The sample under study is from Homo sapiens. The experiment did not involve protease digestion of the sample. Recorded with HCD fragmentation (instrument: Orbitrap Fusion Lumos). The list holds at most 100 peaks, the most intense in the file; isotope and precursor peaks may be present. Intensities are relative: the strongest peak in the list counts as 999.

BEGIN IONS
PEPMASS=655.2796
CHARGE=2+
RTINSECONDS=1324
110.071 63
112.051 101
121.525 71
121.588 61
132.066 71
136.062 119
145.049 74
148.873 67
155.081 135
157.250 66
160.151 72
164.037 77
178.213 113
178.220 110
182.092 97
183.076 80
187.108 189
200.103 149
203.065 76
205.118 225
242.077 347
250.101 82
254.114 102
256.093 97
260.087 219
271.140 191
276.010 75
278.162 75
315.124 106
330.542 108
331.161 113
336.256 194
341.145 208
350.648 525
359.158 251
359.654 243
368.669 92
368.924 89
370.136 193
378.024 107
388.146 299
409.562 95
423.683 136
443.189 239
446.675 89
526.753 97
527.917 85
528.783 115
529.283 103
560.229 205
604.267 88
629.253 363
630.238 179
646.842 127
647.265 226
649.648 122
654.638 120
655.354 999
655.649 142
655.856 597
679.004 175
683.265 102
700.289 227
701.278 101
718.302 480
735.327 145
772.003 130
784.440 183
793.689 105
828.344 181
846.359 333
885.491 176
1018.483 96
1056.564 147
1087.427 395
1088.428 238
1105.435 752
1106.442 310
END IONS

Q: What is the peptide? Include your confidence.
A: {"QAASSDSAQGSDVS": "99%"}

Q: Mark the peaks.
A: y2 205.118, b2 200.103, b3 271.140, b6 560.229, b7 647.265, b8 718.302, b9 846.359, b12 1105.435, y2-H2O 187.108, b2-H2O 182.092, b2-NH3 183.076, b3-NH3 254.114, b4-NH3 341.145, b7-H2O 629.253, b7-NH3 630.238, b8-H2O 700.289, b8-NH3 701.278, b9-H2O 828.344, b12-H2O 1087.427, int. SD 203.065, int. GSD-H2O 242.077, int. GSD 260.087, int. GSDV 359.158, int. QGSD 388.146, b12-H2O isotope 1088.428, b12 isotope 1106.442

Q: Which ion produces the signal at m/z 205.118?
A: At m/z 205.118 the ion is y2, which denotes the last 2 residues (VS), charge 1+.

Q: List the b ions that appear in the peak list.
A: b2, b3, b6, b7, b8, b9 and b12.

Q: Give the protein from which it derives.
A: HLA class I histocompatibility antigen, A alpha chain (HLA-A, P04439), residues 346 to 359.

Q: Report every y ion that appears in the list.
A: y2.